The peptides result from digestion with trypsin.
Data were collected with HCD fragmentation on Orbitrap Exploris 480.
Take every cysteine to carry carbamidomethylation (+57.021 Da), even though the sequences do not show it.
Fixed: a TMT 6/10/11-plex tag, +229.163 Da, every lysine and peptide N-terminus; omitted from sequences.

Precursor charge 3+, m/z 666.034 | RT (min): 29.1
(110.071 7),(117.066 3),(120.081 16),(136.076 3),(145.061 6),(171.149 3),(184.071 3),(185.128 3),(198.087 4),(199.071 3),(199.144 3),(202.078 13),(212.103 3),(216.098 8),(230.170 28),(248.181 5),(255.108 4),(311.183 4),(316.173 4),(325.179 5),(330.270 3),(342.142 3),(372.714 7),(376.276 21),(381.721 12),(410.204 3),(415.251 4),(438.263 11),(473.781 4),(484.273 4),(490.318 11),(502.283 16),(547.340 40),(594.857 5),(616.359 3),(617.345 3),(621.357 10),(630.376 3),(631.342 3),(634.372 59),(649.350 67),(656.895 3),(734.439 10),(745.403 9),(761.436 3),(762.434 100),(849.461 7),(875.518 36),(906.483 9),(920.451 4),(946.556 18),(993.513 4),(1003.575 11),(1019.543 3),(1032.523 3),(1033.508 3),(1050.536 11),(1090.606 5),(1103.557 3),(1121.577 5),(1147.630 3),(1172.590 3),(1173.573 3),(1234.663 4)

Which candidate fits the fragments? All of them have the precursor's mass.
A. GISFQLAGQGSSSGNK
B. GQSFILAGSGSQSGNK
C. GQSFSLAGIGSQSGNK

Choice B (GQSFILAGSGSQSGNK). Looking at matched b and y ions, we get 12 for A, 20 for B and 14 for C.

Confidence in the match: 99%
Annotation: GS-CO internal 117.066; imm. F 120.081; GS internal 145.061; LA internal 185.128; QS-H2O internal 198.087; QS internal 216.098; intact tag 230.170; y5-H2O++ 372.714; y1 376.276; y5++ 381.721; b2 415.251; b3-H2O 484.273; y2 490.318; b3 502.283; y3 547.340; y4-H2O 616.359; y4-NH3 617.345; a4 621.357; b4-H2O 631.342; y4 634.372; b4 649.350; a5 734.439; b5-NH3 745.403; b5 762.434; y6 849.461; b6 875.518; y7 906.483; b7 946.556; y8 993.513; b8 1003.575; y9-H2O 1032.523; y9-NH3 1033.508; y9 1050.536; b9 1090.606; y10-H2O 1103.557; y10 1121.577; b10 1147.630; b11 1234.663